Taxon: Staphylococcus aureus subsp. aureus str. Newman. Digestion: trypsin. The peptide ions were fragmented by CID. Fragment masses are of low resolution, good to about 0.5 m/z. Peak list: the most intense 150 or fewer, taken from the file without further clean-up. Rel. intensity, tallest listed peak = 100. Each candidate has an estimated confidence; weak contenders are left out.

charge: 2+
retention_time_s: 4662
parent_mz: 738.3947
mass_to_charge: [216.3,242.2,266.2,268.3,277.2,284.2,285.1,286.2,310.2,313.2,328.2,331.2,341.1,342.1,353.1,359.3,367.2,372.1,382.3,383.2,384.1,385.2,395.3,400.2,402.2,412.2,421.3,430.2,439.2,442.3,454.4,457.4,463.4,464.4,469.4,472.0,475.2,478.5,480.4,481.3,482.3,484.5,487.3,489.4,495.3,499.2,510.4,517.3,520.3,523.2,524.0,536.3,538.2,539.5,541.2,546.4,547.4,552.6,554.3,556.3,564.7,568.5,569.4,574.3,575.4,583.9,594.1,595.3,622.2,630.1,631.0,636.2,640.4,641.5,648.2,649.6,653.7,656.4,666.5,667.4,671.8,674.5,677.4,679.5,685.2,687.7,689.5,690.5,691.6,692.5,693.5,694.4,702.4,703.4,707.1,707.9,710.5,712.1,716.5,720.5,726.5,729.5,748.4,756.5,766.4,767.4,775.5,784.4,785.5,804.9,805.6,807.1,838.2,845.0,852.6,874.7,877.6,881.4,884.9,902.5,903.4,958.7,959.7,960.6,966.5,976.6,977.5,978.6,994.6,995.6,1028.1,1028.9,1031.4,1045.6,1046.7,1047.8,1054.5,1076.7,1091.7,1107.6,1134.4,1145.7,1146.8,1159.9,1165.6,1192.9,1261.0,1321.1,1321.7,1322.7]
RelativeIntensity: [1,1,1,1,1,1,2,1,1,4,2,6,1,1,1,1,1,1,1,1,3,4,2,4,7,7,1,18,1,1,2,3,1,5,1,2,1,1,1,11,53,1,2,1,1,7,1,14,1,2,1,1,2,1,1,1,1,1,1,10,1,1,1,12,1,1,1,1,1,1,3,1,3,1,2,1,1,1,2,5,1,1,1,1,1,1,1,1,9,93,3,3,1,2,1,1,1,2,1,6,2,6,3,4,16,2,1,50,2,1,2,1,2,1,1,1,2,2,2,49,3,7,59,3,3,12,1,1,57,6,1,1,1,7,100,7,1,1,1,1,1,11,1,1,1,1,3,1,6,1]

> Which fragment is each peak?
- 385.2: y3
- 482.3: y4
- 692.5: y6
- 902.5: y8
- 959.7: y9
- 1046.7: y10
- 1145.7: y11
- 631.0: y12++
- 666.5: y13++
- 331.2: b4
- 430.2: b5
- 517.3: b6
- 574.3: b7
- 784.4: b9
- 881.4: b10
- 994.6: b11
- 1321.7: b14
- 464.4: y4-H2O
- 313.2: b4-H2O
- 412.2: b5-H2O
- 499.2: b6-H2O
- 556.3: b7-H2O
- 766.4: b9-H2O
- 976.6: b11-H2O
- 402.2: a5
- 756.5: a9
- 729.5: prec-H2O++
- 575.4: b7 isotope
- 693.5: y6 isotope
- 767.4: b9-H2O isotope
- 785.5: b9 isotope
- 903.4: y8 isotope
- 960.6: y9 isotope
- 977.5: b11-H2O isotope
- 995.6: b11 isotope
- 1047.8: y10 isotope
- 1146.8: y11 isotope
- 1322.7: b14 isotope

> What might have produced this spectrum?
- SGADVSGPIPLPTEK[Label:13C(6)15N(2)] (confidence 99%)

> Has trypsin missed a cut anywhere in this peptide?
None present.